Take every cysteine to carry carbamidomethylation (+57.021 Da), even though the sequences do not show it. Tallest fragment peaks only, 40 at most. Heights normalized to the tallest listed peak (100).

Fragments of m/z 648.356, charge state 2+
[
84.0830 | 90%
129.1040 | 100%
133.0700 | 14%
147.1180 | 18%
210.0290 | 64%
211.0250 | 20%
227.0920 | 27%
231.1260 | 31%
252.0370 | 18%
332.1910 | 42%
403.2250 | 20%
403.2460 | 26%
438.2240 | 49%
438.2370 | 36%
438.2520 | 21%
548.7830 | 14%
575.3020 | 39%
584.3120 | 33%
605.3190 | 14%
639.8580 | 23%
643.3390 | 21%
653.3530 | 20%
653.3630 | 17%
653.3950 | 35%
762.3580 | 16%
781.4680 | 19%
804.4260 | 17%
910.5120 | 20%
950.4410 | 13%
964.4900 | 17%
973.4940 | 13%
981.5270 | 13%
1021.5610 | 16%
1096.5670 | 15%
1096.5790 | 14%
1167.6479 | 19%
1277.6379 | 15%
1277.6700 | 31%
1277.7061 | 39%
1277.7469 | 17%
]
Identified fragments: y4 332.1910, y5 +A 403.2250, y7 +HI 653.3630, y8 +K 781.4680, y9 +E 910.5120, y11 +DA 1096.5790, y11(2+) 548.7830, y12(2+) +A 584.3120, b6 643.3390, b10 1021.5610, b12(2+) +GA 575.3020, b8-H2O(2+) 438.2370
Matches:
#1 KADAEKHIAGGAK (secure, 99%)
Modifications: none
Theoretical neutral mass: 1294.6993 Da
Explained intensity: 27%
Backbone bonds with an ion: 9 of 12
Neutral mass: 1294.697 Da

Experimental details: Sampled organism(s): Streptomyces globisporus. Recorded for this sample: material: mycelium; setting: rhizosphere isolate of wild medicinal plants; medium: ISP-4 broth; time: 3 days growth; extract: intracellular proteins, tryptic digest. The proteins were cleaved with trypsin. Run on TripleTOF 5600.